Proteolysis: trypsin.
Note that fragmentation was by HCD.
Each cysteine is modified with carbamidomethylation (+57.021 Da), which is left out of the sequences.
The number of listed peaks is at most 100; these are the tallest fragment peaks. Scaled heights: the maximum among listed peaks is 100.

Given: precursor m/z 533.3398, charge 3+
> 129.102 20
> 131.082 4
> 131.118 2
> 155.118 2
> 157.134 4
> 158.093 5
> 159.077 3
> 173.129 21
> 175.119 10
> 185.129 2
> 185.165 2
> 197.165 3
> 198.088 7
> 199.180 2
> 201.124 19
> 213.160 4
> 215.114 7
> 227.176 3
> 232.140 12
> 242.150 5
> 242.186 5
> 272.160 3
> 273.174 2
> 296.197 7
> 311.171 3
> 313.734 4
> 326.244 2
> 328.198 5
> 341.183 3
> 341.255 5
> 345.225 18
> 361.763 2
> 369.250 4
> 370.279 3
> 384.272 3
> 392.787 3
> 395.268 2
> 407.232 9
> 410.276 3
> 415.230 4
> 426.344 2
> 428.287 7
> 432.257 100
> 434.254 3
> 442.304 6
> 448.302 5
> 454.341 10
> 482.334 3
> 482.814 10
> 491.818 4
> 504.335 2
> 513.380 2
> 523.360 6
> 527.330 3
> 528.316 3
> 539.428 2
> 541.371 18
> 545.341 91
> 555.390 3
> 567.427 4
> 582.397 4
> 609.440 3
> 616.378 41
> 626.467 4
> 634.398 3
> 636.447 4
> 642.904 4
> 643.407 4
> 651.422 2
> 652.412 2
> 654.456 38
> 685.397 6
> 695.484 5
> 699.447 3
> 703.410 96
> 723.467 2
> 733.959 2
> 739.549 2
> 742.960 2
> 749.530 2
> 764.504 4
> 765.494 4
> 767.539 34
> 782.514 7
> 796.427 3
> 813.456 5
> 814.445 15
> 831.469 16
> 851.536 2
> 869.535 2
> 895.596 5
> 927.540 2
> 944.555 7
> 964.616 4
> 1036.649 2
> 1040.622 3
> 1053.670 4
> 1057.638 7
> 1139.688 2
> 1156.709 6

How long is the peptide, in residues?
15 residues in total.

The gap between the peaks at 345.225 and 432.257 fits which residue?
The residue matching the gap of 87.032 is serine (S), residue mass 87.032.

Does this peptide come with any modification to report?
No, none to report.

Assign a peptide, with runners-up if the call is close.
1) LSIKVLLQSALSLGR	0.99

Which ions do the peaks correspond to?
internal-SA-CO (131.082); internal-AL-CO (157.134); y1-NH3 (158.093); internal-SA (159.077); a2 (173.129); y1 (175.119); internal-AL (185.129); internal-VL-CO (185.165); internal-LL-CO (199.180); b2 (201.124); internal-VL (213.160); y2-NH3 (215.114); internal-LL (227.176); y2 (232.140); internal-LQ (242.150); internal-IK (242.186); internal-SAL (272.160); y5²⁺ (273.174); b3-H2O (296.197); internal-VLL (326.244); y3-NH3 (328.198); internal-IKV (341.255); y3 (345.225); b7²⁺ (384.272); y8-H2O²⁺ (407.232); y4-NH3 (415.230); internal-SIKV (428.287); y4 (432.257); b4 (442.304); b8²⁺ (448.302); internal-IKVL (454.341); b9-H2O²⁺ (482.814); b9²⁺ (491.818); a5 (513.380); b5-H2O (523.360); y5-NH3 (528.316); b5 (541.371); y5 (545.341); y6 (616.378); b6-H2O (636.447); y12²⁺ (642.904); y12²⁺ isotope (643.407); b6 (654.456); y7-H2O (685.397); y13²⁺ (699.447); y7 (703.410); y14-H2O²⁺ (733.959); a7 (739.549); y14²⁺ (742.960); b7-H2O (749.530); b7 (767.539); y8-H2O (813.456); y8-NH3 (814.445); y8 (831.469); b8 (895.596); y9 (944.555); b9-H2O (964.616); b10-NH3 (1036.649); b10 (1053.670); y10 (1057.638); y11-NH3 (1139.688); y11 (1156.709)

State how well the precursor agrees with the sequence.
theoretical_mz=533.3382; error=+3.1 ppm.

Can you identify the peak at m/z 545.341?
m/z 545.341, ion y5, the last 5 residues (LSLGR), charge 1+.

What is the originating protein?
RUN and FYVE domain-containing protein 1 (RUFY1, Q96T51), residues 122 to 136.

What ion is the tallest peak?
The ion observed at m/z 432.257 is y4. It represents the last 4 residues (SLGR), charge 1+.